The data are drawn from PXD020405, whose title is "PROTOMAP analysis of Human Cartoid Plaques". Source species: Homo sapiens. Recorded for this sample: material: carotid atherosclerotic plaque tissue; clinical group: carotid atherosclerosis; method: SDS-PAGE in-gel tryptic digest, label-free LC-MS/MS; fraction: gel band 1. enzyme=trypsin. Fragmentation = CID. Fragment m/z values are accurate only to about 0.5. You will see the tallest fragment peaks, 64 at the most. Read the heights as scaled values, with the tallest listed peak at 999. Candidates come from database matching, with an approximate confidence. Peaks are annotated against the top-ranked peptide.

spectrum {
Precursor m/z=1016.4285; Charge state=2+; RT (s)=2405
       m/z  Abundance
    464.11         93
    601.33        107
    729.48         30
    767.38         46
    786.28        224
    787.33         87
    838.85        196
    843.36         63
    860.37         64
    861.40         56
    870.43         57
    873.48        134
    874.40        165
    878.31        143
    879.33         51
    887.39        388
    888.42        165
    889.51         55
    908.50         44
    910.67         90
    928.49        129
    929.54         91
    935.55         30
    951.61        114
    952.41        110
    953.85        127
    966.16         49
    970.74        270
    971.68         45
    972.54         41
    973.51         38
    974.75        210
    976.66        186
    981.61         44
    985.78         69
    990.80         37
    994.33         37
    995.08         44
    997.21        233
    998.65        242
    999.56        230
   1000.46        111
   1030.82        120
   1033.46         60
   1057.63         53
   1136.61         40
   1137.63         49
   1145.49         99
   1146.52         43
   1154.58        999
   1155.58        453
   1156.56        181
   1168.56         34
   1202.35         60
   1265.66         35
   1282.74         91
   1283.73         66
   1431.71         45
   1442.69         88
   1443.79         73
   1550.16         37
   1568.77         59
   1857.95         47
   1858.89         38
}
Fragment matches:
- 464.11: y3 +C[+57.0215]ER
- 601.33: y4 +H
- 729.48: y5 +Q
- 786.28: y6 +G
- 887.39: y7 +T
- 1000.46: y8 +I
- 1057.63: y9 +G
- 1154.58: y10 +P
- 1282.74: y11 +Q
- 1442.69: y12 +C[+57.0215]
- 873.48: y14^2 +C[+71.0371]E
- 878.31: b7
- 1145.49: b10 +PGI
- 1431.71: b13 +TGQ
- 1568.77: b14 +H
- 870.43: y7-NH3
- 1136.61: y10-H2O
- 1137.63: y10-NH3
- 1265.66: y11-NH3
- 928.49: y15-H2O^2
- 860.37: b7-H2O
- 787.33: y6 isotope
- 879.33: b7 isotope
- 888.42: y7 isotope
- 1146.52: b10 isotope
- 1155.58: y10 isotope
- 1283.73: y11 isotope
- 1443.79: y12 isotope
Best match: TGQC[+71.0371]EC[+57.0215]QPGITGQHC[+57.0215]ER [0.75]
Neutral mass: 2030.842 Da